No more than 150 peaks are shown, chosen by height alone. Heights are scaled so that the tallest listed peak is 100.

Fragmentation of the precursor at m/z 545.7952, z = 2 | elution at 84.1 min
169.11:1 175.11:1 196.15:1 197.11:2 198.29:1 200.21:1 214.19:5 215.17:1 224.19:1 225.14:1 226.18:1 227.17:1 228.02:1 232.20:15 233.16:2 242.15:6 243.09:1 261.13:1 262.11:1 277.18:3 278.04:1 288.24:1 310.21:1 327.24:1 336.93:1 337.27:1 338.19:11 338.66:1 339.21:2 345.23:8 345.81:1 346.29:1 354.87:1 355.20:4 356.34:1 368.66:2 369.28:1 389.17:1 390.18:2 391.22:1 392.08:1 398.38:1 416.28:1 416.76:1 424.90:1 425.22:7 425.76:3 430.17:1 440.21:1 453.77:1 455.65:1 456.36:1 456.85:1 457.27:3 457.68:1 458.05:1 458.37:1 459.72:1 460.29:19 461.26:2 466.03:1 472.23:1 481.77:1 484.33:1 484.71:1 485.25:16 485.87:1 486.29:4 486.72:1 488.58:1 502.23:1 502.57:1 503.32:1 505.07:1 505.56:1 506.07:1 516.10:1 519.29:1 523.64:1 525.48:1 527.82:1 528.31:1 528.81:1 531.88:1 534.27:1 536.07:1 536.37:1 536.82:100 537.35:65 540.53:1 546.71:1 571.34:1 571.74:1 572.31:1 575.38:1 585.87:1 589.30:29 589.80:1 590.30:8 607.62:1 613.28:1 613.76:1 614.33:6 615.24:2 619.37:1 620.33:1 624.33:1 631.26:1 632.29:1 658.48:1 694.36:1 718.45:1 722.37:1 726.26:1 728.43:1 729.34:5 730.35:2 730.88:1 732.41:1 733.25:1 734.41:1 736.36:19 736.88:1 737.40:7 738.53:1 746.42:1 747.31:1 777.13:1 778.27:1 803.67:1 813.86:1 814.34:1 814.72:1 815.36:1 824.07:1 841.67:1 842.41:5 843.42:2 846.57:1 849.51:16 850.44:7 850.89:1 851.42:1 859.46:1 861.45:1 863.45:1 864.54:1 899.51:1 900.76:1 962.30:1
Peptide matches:
1. QILFEDIGR | high, 99%
Monoisotopic mass: 1089.5819 Da
Precursor mass error: -5.5 ppm
Explained intensity: 65%
Precursor neutral mass: 1089.576 Da
Matched peaks: 232.20 = y2, 345.23 = y3, 460.29 = y4, 589.30 = y5, 736.36 = y6, 368.66 = y6++, 849.51 = y7, 425.22 = y7++, 242.15 = b2, 355.20 = b3, 338.19 = b3-NH3, 485.25 = b4-NH3, 614.33 = b5-NH3, 729.34 = b6-NH3, 842.41 = b7-NH3, 536.82 = prec-H2O++, 356.34 = b3 isotope, 461.26 = y4 isotope, 615.24 = b5-NH3 isotope, 730.35 = b6-NH3 isotope, 843.42 = b7-NH3 isotope, 850.44 = y7 isotope

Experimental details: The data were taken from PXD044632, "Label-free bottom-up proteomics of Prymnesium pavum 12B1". The specimen is from Prymnesium parvum. Recorded for this sample: strain: 12B1; material: lyophilized cell pellet; extract: tryptic peptides (urea/SDS lysate). Proteins were digested with trypsin. The fragmentation method was CID, and the measurements were made on Orbitrap Fusion. Fragment tolerance: 0.5 m/z.